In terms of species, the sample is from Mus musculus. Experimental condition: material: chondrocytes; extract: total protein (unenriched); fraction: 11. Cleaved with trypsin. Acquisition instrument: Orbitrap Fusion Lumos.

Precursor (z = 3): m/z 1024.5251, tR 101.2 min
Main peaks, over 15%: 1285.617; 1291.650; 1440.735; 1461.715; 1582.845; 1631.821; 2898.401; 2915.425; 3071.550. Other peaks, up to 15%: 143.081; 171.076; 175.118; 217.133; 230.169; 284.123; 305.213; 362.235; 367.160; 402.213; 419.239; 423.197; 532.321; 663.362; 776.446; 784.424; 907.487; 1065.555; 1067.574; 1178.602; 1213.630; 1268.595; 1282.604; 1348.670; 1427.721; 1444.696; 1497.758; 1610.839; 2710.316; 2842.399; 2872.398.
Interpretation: [+304.2071]-GP[+15.9949]P[+15.9949]GRP[+15.9949]GLP[+15.9949]GADGLP[+15.9949]GP[+15.9949]P[+15.9949]GTMLMLPFR
Conf.: 40%
Other candidates: anything else (prob. 60%)
Precursor neutral mass: 3070.553 Da
Identified fragments: 175.118 (y1) | 419.239 (y3) | 532.321 (y4) | 663.362 (y5) | 776.446 (y6) | 907.487 (y7) | 1065.555 (y9) | 1178.602 (y10) | 1291.650 (y11) | 1348.670 (y12) | 1461.715 (y13) | 1631.821 (y15) | 2710.316 (y26) | 362.235 (b1) | 1440.735 (b12) | 1497.758 (b13) | 1610.839 (b14) | 402.213 (y3-NH3) | 1444.696 (y13-NH3) | 784.424 (b5-NH3) | 1067.574 (b8-NH3) | 1582.845 (a14) | 3071.550 (parent) | 143.081 (internal-P[+15.9949]G-CO) | 171.076 (internal-P[+15.9949]G) | 284.123 (internal-P[+15.9949]P[+15.9949]G) | 305.213 (whole tag)